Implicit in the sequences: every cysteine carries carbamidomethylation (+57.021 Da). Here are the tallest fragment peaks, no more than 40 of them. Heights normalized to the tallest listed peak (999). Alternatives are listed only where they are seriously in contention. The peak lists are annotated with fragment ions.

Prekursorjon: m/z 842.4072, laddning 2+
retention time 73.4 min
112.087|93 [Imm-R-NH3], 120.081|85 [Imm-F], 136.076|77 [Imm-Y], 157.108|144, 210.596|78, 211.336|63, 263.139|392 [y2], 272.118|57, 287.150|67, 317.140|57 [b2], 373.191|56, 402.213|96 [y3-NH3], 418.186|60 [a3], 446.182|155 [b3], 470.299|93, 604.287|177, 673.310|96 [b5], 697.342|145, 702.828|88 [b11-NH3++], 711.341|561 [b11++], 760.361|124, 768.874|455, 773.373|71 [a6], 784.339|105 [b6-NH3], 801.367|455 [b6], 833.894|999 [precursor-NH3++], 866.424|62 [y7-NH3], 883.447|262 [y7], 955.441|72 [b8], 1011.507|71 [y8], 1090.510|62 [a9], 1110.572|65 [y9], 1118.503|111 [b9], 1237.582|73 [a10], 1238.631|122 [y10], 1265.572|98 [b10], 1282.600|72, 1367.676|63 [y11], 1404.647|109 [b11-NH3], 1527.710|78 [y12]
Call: RCEQVQPGYFRPF (0.99)
Formula: C76H110N22O20S
Theoretical neutral mass: 1682.7987 Da
Error: +0.7 ppm
Explained intensity: 75%
Species: Homo sapiens
Precursor neutral mass: 1682.800 Da
Order not fixed by the main ion series: P7-G8, P12-F13

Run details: The sample analysed here came from Homo sapiens. Label-free quantitative proteomics of microvessels isolated from human brain samples to measure drug-metabolizing enzymes, transporters and other proteins for use in physiologically based pharmacokinetic models. The samples are individual donor brains. Sample conditions: material: brain microvessels; extract: tryptic peptides (FASP). Digestion enzyme: trypsin. Tandem mass spectra were obtained on Q Exactive HF by means of HCD fragmentation.